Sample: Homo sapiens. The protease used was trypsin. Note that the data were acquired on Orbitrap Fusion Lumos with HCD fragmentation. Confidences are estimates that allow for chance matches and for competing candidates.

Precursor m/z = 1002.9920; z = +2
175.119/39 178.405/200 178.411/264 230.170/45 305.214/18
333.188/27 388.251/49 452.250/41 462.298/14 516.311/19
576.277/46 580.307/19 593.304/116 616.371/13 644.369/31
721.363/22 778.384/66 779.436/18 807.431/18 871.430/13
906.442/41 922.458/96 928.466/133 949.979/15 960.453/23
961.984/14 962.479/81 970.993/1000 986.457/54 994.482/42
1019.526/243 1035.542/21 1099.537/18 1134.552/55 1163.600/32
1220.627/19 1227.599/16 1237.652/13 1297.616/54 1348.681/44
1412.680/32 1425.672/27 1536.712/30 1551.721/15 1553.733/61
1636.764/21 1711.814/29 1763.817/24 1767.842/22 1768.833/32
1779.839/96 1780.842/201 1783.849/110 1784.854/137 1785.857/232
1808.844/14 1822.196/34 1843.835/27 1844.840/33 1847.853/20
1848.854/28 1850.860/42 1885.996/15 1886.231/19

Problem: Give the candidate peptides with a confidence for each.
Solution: [TMTpro]-M[Oxidation]QQYDLQGQPYGTR
Conf.: 0.99

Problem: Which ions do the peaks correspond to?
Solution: y1 at 175.119, whole tag at 305.214, y3 at 333.188, b1 at 452.250, b2-CH4SO at 516.311, y5-NH3 at 576.277, b2 at 580.307, y5 at 593.304, b3-CH4SO at 644.369, y6 at 721.363, y7 at 778.384, b4-CH4SO at 807.431, b4 at 871.430, y8 at 906.442, b5-CH4SO at 922.458, parent-CH4SO²⁺ at 970.993, b5 at 986.457, parent-NH3²⁺ at 994.482, y9 at 1019.526, b6-CH4SO at 1035.542, b6 at 1099.537, y10 at 1134.552, b7-CH4SO at 1163.600, b8-CH4SO at 1220.627, b7 at 1227.599, y11 at 1297.616, b9-CH4SO at 1348.681, b9 at 1412.680, y12 at 1425.672, y13-NH3 at 1536.712, y13 at 1553.733, b12-H2O at 1711.814

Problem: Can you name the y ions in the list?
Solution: y1, y3, y5, y6, y7, y8, y9, y10, y11, y12 and y13.

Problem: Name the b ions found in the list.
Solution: b1, b2, b4, b5, b6, b7 and b9.

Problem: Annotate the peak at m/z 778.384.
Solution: The ion at m/z 778.384 is y7, corresponding to the last 7 residues (GQPYGTR), charge 1+.

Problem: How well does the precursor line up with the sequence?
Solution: Calculated m/z: 1002.9921; error: -0.1 ppm.